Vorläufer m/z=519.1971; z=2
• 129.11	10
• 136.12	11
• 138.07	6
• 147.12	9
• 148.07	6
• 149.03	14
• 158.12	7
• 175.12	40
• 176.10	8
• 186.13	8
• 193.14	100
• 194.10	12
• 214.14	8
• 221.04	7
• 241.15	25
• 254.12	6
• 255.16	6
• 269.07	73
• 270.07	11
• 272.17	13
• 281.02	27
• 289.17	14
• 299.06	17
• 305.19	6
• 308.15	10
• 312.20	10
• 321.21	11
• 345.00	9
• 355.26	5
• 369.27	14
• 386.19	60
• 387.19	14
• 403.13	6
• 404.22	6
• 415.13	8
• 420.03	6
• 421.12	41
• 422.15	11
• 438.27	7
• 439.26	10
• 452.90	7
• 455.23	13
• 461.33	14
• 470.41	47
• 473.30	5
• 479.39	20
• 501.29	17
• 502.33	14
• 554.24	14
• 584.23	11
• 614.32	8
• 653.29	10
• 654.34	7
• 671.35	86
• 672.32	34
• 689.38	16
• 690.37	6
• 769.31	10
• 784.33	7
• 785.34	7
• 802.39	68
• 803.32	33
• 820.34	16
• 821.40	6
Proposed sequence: HMSES[+79.9663]PNR
Estimated probability: 0.50
Other candidates: HMS[+79.9663]ESPNR - 0.50
Protein: Peptidyl-prolyl cis-trans isomerase G (Ppig, A2AR02)
Position in protein: 409-416
Observed mass: 1036.380 Da
Peak assignments for the leading candidate:
• 129.11	10 [?]
• 136.12	11 [?]
• 138.07	6 [?]
• 147.12	9 [?]
• 148.07	6 [?]
• 149.03	14 [?]
• 158.12	7 [y1-NH3]
• 175.12	40 [y1]
• 176.10	8 [?]
• 186.13	8 [?]
• 193.14	100 [?]
• 194.10	12 [?]
• 214.14	8 [?]
• 221.04	7 [?]
• 241.15	25 [a2]
• 254.12	6 [?]
• 255.16	6 [?]
• 269.07	73 [b2]
• 270.07	11 [?]
• 272.17	13 [y2-NH3]
• 281.02	27 [?]
• 289.17	14 [y2]
• 299.06	17 [?]
• 305.19	6 [?]
• 308.15	10 [?]
• 312.20	10 [?]
• 321.21	11 [?]
• 345.00	9 [?]
• 355.26	5 [?]
• 369.27	14 [y3-NH3]
• 386.19	60 [y3]
• 387.19	14 [y3 13C]
• 403.13	6 [?]
• 404.22	6 [?]
• 415.13	8 [?]
• 420.03	6 [?]
• 421.12	41 [?]
• 422.15	11 [?]
• 438.27	7 [?]
• 439.26	10 [?]
• 452.90	7 [?]
• 455.23	13 [y4-H3PO4]
• 461.33	14 [?]
• 470.41	47 [parent-H3PO4++]
• 473.30	5 [?]
• 479.39	20 [?]
• 501.29	17 [?]
• 502.33	14 [?]
• 554.24	14 [b5-H3PO4]
• 584.23	11 [y5-H3PO4]
• 614.32	8 [?]
• 653.29	10 [?]
• 654.34	7 [?]
• 671.35	86 [y6-H3PO4]
• 672.32	34 [y6-H3PO4 13C]
• 689.38	16 [?]
• 690.37	6 [?]
• 769.31	10 [y6]
• 784.33	7 [?]
• 785.34	7 [?]
• 802.39	68 [y7-H3PO4]
• 803.32	33 [y7-H3PO4 13C]
• 820.34	16 [?]
• 821.40	6 [?]

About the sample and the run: Taxonomy: Mus musculus. Instrument for these spectra: Orbitrap Fusion Lumos. Fragment tolerance: 0.5 m/z.